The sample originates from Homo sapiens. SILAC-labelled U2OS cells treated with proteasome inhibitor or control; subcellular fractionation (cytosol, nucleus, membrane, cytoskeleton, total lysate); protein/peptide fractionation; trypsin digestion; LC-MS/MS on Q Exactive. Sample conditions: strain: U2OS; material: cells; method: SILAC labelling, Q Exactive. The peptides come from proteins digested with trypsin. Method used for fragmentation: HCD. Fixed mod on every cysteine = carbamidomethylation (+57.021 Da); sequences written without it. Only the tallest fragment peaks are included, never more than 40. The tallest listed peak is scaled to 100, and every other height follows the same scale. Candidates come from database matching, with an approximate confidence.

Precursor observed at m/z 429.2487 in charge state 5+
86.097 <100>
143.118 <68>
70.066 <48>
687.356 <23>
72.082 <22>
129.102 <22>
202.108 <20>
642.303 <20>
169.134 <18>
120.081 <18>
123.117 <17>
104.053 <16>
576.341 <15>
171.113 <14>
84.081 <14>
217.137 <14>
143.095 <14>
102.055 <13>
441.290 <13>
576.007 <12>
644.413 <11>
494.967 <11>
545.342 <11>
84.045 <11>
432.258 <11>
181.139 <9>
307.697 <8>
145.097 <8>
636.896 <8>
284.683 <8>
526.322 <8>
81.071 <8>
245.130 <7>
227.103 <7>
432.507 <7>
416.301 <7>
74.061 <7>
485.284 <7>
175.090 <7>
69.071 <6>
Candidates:
* IMATPEQVGKMKAIVEKLR | 0.90
Precursor mass error: +0.3 ppm
Bonds covered: 6 of 18
Taxon: Homo sapiens
Precursor neutral mass: 2141.207 Da
Interpreted peaks:
86.097	Imm-L/I
70.066	Imm-P
72.082	Imm-V
104.053	Imm-M
576.341	y15^3+ isotope
84.081	Imm-K-NH3
217.137	a2
102.055	Imm-E
576.007	y15^3+
644.413	y5
545.342	y4
84.045	Imm-E-H2O
636.896	y11^2+
245.130	b2
416.301	y3
74.061	Imm-T